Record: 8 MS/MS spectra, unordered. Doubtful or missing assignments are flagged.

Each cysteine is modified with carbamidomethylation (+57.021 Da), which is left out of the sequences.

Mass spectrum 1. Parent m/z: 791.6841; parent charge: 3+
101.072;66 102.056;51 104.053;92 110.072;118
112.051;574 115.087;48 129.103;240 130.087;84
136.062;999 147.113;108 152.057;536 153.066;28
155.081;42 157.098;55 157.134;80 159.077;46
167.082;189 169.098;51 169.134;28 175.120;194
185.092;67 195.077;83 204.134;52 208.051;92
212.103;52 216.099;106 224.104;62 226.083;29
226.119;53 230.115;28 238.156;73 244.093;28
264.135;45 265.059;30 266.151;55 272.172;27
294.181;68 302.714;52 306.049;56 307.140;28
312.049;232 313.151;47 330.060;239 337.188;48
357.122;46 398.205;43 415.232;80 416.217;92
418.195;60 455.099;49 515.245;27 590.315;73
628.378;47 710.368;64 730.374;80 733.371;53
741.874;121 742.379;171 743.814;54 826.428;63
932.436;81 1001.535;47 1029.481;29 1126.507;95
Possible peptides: no confident match

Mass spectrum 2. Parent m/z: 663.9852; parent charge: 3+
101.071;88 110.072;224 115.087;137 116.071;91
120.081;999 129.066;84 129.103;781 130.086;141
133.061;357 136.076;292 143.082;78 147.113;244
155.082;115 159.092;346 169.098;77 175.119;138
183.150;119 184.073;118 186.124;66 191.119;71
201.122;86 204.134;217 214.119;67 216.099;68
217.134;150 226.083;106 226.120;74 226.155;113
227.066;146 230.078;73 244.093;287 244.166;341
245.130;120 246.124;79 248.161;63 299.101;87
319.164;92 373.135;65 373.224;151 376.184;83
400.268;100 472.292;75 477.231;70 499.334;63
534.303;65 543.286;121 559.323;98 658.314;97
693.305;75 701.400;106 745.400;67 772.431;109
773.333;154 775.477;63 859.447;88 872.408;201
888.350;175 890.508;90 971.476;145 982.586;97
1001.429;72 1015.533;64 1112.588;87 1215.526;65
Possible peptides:
#1 DQESWPFKVVDDGAGNPK at M+1 (prob. 99%)
What each peak is:
101.071;88[imm(Q)] 110.072;224[?] 115.087;137[?] 116.071;91[?]
120.081;999[imm(F)] 129.066;84[?] 129.103;781[y1-H2O] 130.086;141[y1-NH3]
133.061;357[?] 136.076;292[?] 143.082;78[?] 147.113;244[y1]
155.082;115[?] 159.092;346[imm(W)] 169.098;77[?] 175.119;138[?]
183.150;119[?] 184.073;118[?] 186.124;66[?] 191.119;71[?]
201.122;86[?] 204.134;217[?] 214.119;67[?] 216.099;68[a2]
217.134;150[?] 226.083;106[b2-H2O] 226.120;74[?] 226.155;113[y2-H2O]
227.066;146[b2-NH3] 230.078;73[?] 244.093;287[b2] 244.166;341[y2]
245.130;120[?] 246.124;79[?] 248.161;63[?] 299.101;87[?]
319.164;92[?] 373.135;65[b3] 373.224;151[PFK internal] 376.184;83[?]
400.268;100[?] 472.292;75[PFKV internal] 477.231;70[y10-H2O^2+] 499.334;63[?]
534.303;65[?] 543.286;121[y6] 559.323;98[?] 658.314;97[y7]
693.305;75[?] 701.400;106[?] 745.400;67[?] 772.431;109[?]
773.333;154[y8] 775.477;63[?] 859.447;88[?] 872.408;201[y9]
888.350;175[?] 890.508;90[?] 971.476;145[y10] 982.586;97[?]
1001.429;72[b8-NH3] 1015.533;64[?] 1112.588;87[?] 1215.526;65[?]

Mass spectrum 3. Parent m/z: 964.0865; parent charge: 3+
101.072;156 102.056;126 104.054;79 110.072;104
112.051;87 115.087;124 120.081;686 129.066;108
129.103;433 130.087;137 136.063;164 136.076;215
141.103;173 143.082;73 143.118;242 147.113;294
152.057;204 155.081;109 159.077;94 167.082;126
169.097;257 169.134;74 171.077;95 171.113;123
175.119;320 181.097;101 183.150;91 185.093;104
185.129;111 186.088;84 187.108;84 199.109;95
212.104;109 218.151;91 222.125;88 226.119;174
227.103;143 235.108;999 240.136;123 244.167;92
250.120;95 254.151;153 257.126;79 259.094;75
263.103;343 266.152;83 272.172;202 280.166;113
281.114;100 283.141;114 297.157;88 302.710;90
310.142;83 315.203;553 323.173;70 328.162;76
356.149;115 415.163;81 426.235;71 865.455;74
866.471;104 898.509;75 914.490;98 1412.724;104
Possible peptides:
#1 DFST[+79.9663]PEESFEEVGLNDDKQQAQPAK at M+1 (prob. 65%)
#2 DFS[+79.9663]TPEESFEEVGLNDDKQQAQPAK at M+1 (prob. 15%)
#3 DFSTPEES[+79.9663]FEEVGLNDDKQQAQPAK at M+1 (prob. 5%)
What each peak is, taking the likeliest candidate:
101.072;156[imm(Q)] 102.056;126[imm(E)] 104.054;79[?] 110.072;104[?]
112.051;87[?] 115.087;124[?] 120.081;686[imm(F)] 129.066;108[?]
129.103;433[y1-H2O] 130.087;137[y1-NH3] 136.063;164[?] 136.076;215[?]
141.103;173[?] 143.082;73[?] 143.118;242[?] 147.113;294[y1]
152.057;204[?] 155.081;109[?] 159.077;94[?] 167.082;126[?]
169.097;257[?] 169.134;74[?] 171.077;95[?] 171.113;123[?]
175.119;320[?] 181.097;101[?] 183.150;91[?] 185.093;104[?]
185.129;111[?] 186.088;84[?] 187.108;84[?] 199.109;95[?]
212.104;109[?] 218.151;91[y2] 222.125;88[?] 226.119;174[?]
227.103;143[?] 235.108;999[a2] 240.136;123[?] 244.167;92[?]
250.120;95[?] 254.151;153[?] 257.126;79[?] 259.094;75[?]
263.103;343[b2] 266.152;83[?] 272.172;202[?] 280.166;113[?]
281.114;100[?] 283.141;114[?] 297.157;88[AQP internal] 302.710;90[?]
310.142;83[?] 315.203;553[y3] 323.173;70[?] 328.162;76[QQA internal]
356.149;115[?] 415.163;81[?] 426.235;71[y4-NH3] 865.455;74[?]
866.471;104[?] 898.509;75[y8] 914.490;98[?] 1412.724;104[y13]

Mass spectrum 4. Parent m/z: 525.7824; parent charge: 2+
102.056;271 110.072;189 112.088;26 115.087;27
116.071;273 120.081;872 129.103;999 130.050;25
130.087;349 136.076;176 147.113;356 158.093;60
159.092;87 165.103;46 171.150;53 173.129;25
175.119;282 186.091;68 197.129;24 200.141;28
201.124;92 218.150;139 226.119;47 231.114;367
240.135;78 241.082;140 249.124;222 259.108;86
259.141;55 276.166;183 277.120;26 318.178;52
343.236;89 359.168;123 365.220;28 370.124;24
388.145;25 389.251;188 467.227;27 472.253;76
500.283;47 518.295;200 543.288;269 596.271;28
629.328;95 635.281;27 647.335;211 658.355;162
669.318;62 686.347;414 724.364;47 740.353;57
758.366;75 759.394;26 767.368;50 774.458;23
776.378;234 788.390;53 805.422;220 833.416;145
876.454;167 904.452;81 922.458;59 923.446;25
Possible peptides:
#1 RSDIAE[+14.0157]FAK (prob. 90%)
What each peak is:
102.056;271[?] 110.072;189[?] 112.088;26[imm(R-NH3)] 115.087;27[?]
116.071;273[?] 120.081;872[imm(F)] 129.103;999[y1-H2O] 130.050;25[?]
130.087;349[y1-NH3] 136.076;176[?] 147.113;356[y1] 158.093;60[?]
159.092;87[?] 165.103;46[?] 171.150;53[?] 173.129;25[?]
175.119;282[?] 186.091;68[?] 197.129;24[?] 200.141;28[y2-H2O]
201.124;92[y2-NH3] 218.150;139[y2] 226.119;47[?] 231.114;367[?]
240.135;78[?] 241.082;140[?] 249.124;222[?] 259.108;86[?]
259.141;55[?] 276.166;183[?] 277.120;26[?] 318.178;52[?]
343.236;89[?] 359.168;123[b3] 365.220;28[y3] 370.124;24[?]
388.145;25[?] 389.251;188[?] 467.227;27[?] 472.253;76[b4]
500.283;47[?] 518.295;200[?] 543.288;269[b5] 596.271;28[?]
629.328;95[?] 635.281;27[?] 647.335;211[?] 658.355;162[a6]
669.318;62[b6-NH3] 686.347;414[b6] 724.364;47[?] 740.353;57[?]
758.366;75[?] 759.394;26[?] 767.368;50[?] 774.458;23[?]
776.378;234[?] 788.390;53[?] 805.422;220[a7] 833.416;145[b7]
876.454;167[y8-H2O] 904.452;81[b8] 922.458;59[?] 923.446;25[?]

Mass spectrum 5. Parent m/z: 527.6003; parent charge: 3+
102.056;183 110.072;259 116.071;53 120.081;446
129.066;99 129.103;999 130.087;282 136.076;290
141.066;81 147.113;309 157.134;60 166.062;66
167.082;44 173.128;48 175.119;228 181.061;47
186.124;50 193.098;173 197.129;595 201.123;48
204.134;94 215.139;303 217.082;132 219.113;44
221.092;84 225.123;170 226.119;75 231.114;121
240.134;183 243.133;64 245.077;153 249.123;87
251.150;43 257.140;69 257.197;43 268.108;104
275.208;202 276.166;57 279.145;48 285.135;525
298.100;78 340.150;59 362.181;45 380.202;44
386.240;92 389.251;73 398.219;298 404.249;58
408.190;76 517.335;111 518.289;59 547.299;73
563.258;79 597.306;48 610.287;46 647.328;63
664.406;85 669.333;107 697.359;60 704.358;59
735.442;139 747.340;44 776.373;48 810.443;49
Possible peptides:
#1 ELDEDDKAFLEKK at M+1 (prob. 99%)
What each peak is:
102.056;183[a1] 110.072;259[?] 116.071;53[?] 120.081;446[imm(F)]
129.066;99[?] 129.103;999[y1-H2O] 130.087;282[y1-NH3] 136.076;290[?]
141.066;81[?] 147.113;309[y1] 157.134;60[?] 166.062;66[?]
167.082;44[?] 173.128;48[?] 175.119;228[?] 181.061;47[?]
186.124;50[?] 193.098;173[?] 197.129;595[?] 201.123;48[?]
204.134;94[?] 215.139;303[a2] 217.082;132[?] 219.113;44[?]
221.092;84[?] 225.123;170[b2-H2O] 226.119;75[?] 231.114;121[?]
240.134;183[?] 243.133;64[b2] 245.077;153[?] 249.123;87[?]
251.150;43[?] 257.140;69[?] 257.197;43[y2-H2O] 268.108;104[?]
275.208;202[y2] 276.166;57[?] 279.145;48[?] 285.135;525[?]
298.100;78[?] 340.150;59[b3-H2O] 362.181;45[?] 380.202;44[?]
386.240;92[y3-H2O] 389.251;73[?] 398.219;298[?] 404.249;58[y3]
408.190;76[?] 517.335;111[y4] 518.289;59[?] 547.299;73[y9^2+]
563.258;79[?] 597.306;48[?] 610.287;46[?] 647.328;63[?]
664.406;85[y5] 669.333;107[y11^2+] 697.359;60[?] 704.358;59[?]
735.442;139[y6] 747.340;44[?] 776.373;48[?] 810.443;49[?]

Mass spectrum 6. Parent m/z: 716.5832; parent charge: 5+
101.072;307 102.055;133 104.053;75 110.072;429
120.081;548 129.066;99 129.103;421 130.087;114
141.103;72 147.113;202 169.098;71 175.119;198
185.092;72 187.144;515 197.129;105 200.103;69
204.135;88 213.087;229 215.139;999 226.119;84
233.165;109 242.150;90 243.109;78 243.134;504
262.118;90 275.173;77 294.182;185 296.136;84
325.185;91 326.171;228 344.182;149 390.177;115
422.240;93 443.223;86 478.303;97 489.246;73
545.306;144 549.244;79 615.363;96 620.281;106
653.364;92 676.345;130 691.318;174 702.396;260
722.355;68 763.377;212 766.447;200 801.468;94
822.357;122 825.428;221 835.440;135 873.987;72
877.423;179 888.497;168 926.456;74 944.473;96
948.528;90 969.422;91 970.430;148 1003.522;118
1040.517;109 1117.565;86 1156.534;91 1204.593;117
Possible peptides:
#1 LETIFNQVKPQVVIHTASPAAQSNDSVSHALFK at M+2 (prob. 75%)
#2 LETIFN[+0.9840]QVKPQVVIHTASPAAQSNDSVSHALFK at M+1 (prob. 5%)
What each peak is, taking the likeliest candidate:
101.072;307[imm(Q)] 102.055;133[imm(E)] 104.053;75[?] 110.072;429[imm(H)]
120.081;548[imm(F)] 129.066;99[?] 129.103;421[y1-H2O] 130.087;114[y1-NH3]
141.103;72[PA-CO internal] 147.113;202[y1] 169.098;71[PA internal] 175.119;198[?]
185.092;72[SP internal] 187.144;515[?] 197.129;105[?] 200.103;69[AQ internal]
204.135;88[y3^2+] 213.087;229[?] 215.139;999[a2] 226.119;84[PQ internal]
233.165;109[?] 242.150;90[?] 243.109;78[NQ internal] 243.134;504[b2]
262.118;90[FN internal] 275.173;77[?] 294.182;185[y2] 296.136;84[SHA internal]
325.185;91[PQV internal] 326.171;228[b3-H2O] 344.182;149[b3] 390.177;115[FNQ internal]
422.240;93[?] 443.223;86[?] 478.303;97[y4] 489.246;73[FNQV internal]
545.306;144[?] 549.244;79[?] 615.363;96[y5] 620.281;106[?]
653.364;92[?] 676.345;130[?] 691.318;174[?] 702.396;260[y6]
722.355;68[?] 763.377;212[?] 766.447;200[?] 801.468;94[y7]
822.357;122[?] 825.428;221[?] 835.440;135[y24^3+] 873.987;72[?]
877.423;179[?] 888.497;168[y8] 926.456;74[?] 944.473;96[?]
948.528;90[?] 969.422;91[?] 970.430;148[?] 1003.522;118[y9]
1040.517;109[?] 1117.565;86[y10] 1156.534;91[?] 1204.593;117[y11]

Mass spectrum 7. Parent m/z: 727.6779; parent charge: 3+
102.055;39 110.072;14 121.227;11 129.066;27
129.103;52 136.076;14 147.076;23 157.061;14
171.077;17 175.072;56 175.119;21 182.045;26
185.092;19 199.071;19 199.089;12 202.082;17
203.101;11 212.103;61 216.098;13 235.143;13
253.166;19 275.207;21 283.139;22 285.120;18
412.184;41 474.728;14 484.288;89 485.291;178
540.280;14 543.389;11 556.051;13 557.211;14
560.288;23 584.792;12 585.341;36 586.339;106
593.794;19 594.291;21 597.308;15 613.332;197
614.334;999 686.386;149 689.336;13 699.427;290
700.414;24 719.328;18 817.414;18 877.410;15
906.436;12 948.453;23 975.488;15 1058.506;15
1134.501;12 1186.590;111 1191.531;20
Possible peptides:
#1 SSSDTTTSNIPNASMPAQDKK at M+1 (prob. 85%)
What each peak is:
102.055;39[?] 110.072;14[?] 121.227;11[?] 129.066;27[?]
129.103;52[y1-H2O] 136.076;14[?] 147.076;23[a2] 157.061;14[b2-H2O]
171.077;17[?] 175.072;56[b2] 175.119;21[?] 182.045;26[?]
185.092;19[?] 199.071;19[?] 199.089;12[?] 202.082;17[?]
203.101;11[?] 212.103;61[?] 216.098;13[?] 235.143;13[?]
253.166;19[?] 275.207;21[y2] 283.139;22[?] 285.120;18[?]
412.184;41[?] 474.728;14[?] 484.288;89[?] 485.291;178[?]
540.280;14[?] 543.389;11[?] 556.051;13[?] 557.211;14[?]
560.288;23[?] 584.792;12[y11-H2O^2+] 585.341;36[?] 586.339;106[?]
593.794;19[y11^2+] 594.291;21[y11^2+ 13C] 597.308;15[?] 613.332;197[?]
614.334;999[?] 686.386;149[y6] 689.336;13[?] 699.427;290[?]
700.414;24[?] 719.328;18[?] 817.414;18[y7] 877.410;15[?]
906.436;12[?] 948.453;23[?] 975.488;15[y9] 1058.506;15[?]
1134.501;12[?] 1186.590;111[y11] 1191.531;20[?]

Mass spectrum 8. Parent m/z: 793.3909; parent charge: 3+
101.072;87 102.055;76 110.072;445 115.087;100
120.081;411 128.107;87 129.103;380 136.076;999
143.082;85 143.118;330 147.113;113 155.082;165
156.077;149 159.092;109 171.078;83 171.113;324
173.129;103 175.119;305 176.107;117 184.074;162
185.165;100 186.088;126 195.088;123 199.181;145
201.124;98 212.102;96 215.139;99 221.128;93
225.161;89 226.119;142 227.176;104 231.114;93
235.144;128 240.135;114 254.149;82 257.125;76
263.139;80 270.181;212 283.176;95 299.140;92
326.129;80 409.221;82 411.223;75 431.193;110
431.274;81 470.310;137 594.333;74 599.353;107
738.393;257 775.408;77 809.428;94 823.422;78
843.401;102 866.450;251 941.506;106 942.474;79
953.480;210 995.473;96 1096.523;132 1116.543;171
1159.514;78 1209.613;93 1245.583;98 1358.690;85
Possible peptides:
#1 GLVYYVGHMLEYSGAGSYAGKR (prob. 99%)
What each peak is:
101.072;87[?] 102.055;76[imm(E)] 110.072;445[imm(H)] 115.087;100[?]
120.081;411[?] 128.107;87[?] 129.103;380[?] 136.076;999[imm(Y)]
143.082;85[?] 143.118;330[a2] 147.113;113[?] 155.082;165[?]
156.077;149[?] 159.092;109[?] 171.078;83[?] 171.113;324[b2]
173.129;103[?] 175.119;305[y1] 176.107;117[?] 184.074;162[?]
185.165;100[?] 186.088;126[GAG internal] 195.088;123[GH internal] 199.181;145[?]
201.124;98[?] 212.102;96[?] 215.139;99[?] 221.128;93[?]
225.161;89[?] 226.119;142[?] 227.176;104[?] 231.114;93[?]
235.144;128[VY-CO internal] 240.135;114[?] 254.149;82[?] 257.125;76[?]
263.139;80[VY internal] 270.181;212[b3] 283.176;95[?] 299.140;92[?]
326.129;80[GHM internal] 409.221;82[?] 411.223;75[?] 431.193;110[?]
431.274;81[y4] 470.310;137[?] 594.333;74[y5] 599.353;107[?]
738.393;257[y7] 775.408;77[?] 809.428;94[y8] 823.422;78[?]
843.401;102[?] 866.450;251[y9] 941.506;106[?] 942.474;79[?]
953.480;210[y10] 995.473;96[?] 1096.523;132[?] 1116.543;171[y11]
1159.514;78[?] 1209.613;93[?] 1245.583;98[y12] 1358.690;85[?]

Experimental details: This sample is of Neurospora crassa origin. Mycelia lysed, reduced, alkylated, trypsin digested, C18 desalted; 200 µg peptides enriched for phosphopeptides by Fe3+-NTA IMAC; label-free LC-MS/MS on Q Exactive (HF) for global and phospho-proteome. The peptides come from proteins digested with trypsin.